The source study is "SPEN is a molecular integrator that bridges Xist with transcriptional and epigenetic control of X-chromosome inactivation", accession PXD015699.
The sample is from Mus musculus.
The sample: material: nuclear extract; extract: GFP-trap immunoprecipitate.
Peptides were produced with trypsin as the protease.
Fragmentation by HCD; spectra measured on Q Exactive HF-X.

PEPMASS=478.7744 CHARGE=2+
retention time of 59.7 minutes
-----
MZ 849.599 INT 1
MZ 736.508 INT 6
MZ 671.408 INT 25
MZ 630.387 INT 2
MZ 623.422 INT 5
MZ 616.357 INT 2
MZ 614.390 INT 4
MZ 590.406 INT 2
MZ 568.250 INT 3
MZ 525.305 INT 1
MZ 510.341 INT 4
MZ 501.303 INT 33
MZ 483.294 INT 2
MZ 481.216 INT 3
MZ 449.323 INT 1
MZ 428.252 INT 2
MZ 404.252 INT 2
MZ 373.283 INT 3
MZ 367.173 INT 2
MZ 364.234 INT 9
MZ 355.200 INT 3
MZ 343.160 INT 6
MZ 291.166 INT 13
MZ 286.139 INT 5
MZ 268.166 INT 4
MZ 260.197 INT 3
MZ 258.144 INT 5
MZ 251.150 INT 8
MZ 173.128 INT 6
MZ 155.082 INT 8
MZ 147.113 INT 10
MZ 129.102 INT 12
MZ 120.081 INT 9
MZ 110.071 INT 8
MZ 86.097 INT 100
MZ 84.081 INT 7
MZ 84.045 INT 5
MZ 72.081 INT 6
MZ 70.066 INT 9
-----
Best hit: DGLGLPIGSK
Confidence: high
Modifications: none
Chemical formula: C42H73N11O14
Bond coverage: 6 of 9
From protein: Transcriptional-regulating factor 1 (Trerf1, Q8BXJ2)
Protein positions: 63-72
Species: Mus musculus
Observed mass: 955.534 Da
Interpreted peaks:
86.097 imm(L/I)
501.303 y5
671.408 y7
291.166 y3
129.102 y1-18
147.113 y1
70.066 imm(P)
84.081 imm(K-17)
343.160 b4
286.139 b3
258.144 a3
268.166 internal-GLP
614.390 y6
355.200 internal-PIGS
483.294 y5-18
404.252 y4
Probably mixed in: QAANNSLLLHLLK (3+), giving y2 260.197, y3 373.283, y4 510.341, y5 623.422, y6 736.508